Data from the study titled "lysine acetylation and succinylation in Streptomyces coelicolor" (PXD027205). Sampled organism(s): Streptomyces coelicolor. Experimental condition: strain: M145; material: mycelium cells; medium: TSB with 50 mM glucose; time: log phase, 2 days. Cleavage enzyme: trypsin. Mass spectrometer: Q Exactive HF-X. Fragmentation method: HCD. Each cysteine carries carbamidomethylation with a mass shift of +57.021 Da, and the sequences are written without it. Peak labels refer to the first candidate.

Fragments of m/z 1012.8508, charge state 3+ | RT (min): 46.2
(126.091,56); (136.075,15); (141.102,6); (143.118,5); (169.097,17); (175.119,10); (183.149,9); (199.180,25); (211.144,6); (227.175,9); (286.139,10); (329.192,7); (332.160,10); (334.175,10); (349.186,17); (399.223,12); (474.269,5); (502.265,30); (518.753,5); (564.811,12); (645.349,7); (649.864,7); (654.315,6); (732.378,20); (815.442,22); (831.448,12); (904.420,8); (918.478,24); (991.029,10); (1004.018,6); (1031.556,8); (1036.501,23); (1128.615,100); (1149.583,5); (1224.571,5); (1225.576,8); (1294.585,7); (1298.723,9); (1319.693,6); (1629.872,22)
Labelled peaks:
* 126.091 = immonium K(ac)-NH3
* 136.075 = immonium Y
* 141.102 = internal-PA-CO
* 143.118 = immonium K(ac)
* 169.097 = internal-PA
* 175.119 = y1
* 183.149 = internal-IP-CO
* 199.180 = a2
* 211.144 = internal-IP
* 227.175 = b2
* 286.139 = internal-IGD
* 332.160 = internal-PAY
* 334.175 = internal-YK(ac)
* 399.223 = b4
* 502.265 = internal-PAYK(ac)
* 564.811 = y10++
* 645.349 = y5
* 649.864 = y11++
* 732.378 = y6
* 815.442 = y14++
* 831.448 = y7
* 918.478 = y8
* 1031.556 = y9
* 1128.615 = y10
* 1294.585 = b12
* 1298.723 = y11
* 1629.872 = y14
Possible peptides:
1. LIGDLMEYCAAGIPAYK(ac)PLSVSGYHIR (prob. 90%)
PTMs: acetylation on K17 | Elemental formula: C138H214N34O39S2 | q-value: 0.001 | Protein match: Isobutyryl-CoA mutase A (icmA, Q7AKG5) | Position in protein: 211-237 | Species: Streptomyces coelicolor | Neutral mass: 3035.531 Da | Stretches of unproven order: G3-D4, L5-G12, P14-Y16, G23-I26